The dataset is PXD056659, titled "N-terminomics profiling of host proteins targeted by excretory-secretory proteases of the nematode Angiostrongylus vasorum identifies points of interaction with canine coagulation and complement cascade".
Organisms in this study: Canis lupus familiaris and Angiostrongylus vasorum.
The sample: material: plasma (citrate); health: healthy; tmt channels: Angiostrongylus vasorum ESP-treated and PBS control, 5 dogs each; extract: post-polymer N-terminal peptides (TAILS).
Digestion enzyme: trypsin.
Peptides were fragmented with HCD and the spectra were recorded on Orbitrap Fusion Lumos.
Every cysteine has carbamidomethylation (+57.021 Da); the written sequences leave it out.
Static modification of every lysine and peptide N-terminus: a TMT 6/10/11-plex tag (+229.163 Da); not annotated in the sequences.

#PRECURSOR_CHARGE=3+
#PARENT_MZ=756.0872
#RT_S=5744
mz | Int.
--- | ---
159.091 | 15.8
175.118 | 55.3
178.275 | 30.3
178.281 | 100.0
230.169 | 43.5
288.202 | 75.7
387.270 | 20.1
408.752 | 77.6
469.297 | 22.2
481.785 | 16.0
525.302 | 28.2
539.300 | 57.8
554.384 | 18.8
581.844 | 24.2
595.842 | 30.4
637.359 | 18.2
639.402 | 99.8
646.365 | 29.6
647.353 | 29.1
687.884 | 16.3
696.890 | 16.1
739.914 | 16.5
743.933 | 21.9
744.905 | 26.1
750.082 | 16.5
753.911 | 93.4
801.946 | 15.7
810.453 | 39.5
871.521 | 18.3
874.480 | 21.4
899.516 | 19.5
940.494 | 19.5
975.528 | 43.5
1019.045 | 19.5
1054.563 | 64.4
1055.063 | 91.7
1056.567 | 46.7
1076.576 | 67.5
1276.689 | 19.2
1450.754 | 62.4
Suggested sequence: NKDSSSLTTNIMELVR
Posterior probability: 99%
Modifications: only the fixed ones | Formula: C90[13C]8H170N24[15N]2O32S | Calculated monoisotopic mass: 2265.2404 Da | Mass error: -0.3 ppm | Explained intensity: 53% | Bonds covered: 10 of 15 | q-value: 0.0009 | Neutral mass: 2265.240 Da | Peptide ends: one end was not made by the enzyme
Fragment assignments: y1 (175.118); whole tag (230.169); y3 (387.270); b3 2+ (408.752); b6 2+ (539.300); b7 2+ (595.842); b8-H2O 2+ (637.359); b8 2+ (646.365); y5 (647.353); b9-H2O 2+ (687.884); b9 2+ (696.890); b10-H2O 2+ (744.905); p-H2O 3+ (750.082); b10 2+ (753.911); b11-NH3 2+ (801.946); b11 2+ (810.453); y7 (874.480); b13 2+ (940.494); y8 (975.528); y9 (1076.576); y11 (1276.689); y13 (1450.754)